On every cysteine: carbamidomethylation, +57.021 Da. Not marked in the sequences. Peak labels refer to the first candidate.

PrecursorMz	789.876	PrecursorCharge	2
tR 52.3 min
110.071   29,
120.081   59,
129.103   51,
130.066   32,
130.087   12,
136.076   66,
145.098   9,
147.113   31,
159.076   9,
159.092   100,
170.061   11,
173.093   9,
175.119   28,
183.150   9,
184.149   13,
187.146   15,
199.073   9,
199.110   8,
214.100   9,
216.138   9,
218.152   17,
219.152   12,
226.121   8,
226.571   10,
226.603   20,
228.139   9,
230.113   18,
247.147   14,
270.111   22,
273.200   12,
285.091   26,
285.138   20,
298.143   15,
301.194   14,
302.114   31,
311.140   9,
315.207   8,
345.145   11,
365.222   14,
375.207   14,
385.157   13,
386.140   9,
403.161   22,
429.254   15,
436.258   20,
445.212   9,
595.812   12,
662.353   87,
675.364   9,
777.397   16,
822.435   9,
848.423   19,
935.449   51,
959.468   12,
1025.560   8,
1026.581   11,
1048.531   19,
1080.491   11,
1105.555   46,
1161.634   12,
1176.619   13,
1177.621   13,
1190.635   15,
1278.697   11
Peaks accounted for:
147.11: y1
218.15: y2
365.22: y3
436.26: y4
662.35: y6
848.42: y8
935.45: y9
1048.53: y10
1105.56: y11
302.11: b2
403.16: b3
129.10: y1-H2O
130.09: y1-NH3
145.10: TA-CO internal
159.08: SA internal
173.09: TA internal
230.11: TAG internal
298.14: PEA internal
445.21: PEAF internal
120.08: F immonium
159.09: W immonium
Proposed peptide: WDTAGLSADPEAFAK - almost certain, 99%
Chemical formula: C71H103N17O24
Monoisotopic mass: 1577.7362 Da
Share of listed intensity explained: 50%
Bond coverage: 11 of 14
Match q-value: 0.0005
Precursor neutral mass: 1577.737 Da

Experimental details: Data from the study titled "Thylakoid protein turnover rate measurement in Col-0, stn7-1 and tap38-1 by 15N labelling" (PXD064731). The sample originates from Arabidopsis thaliana. Sample details: strain: Col-0; genotype: wild type; treatment: 15N metabolic labelling. Cleavage enzyme: trypsin. Tandem mass spectra were obtained on Orbitrap Exploris 240 by means of HCD fragmentation.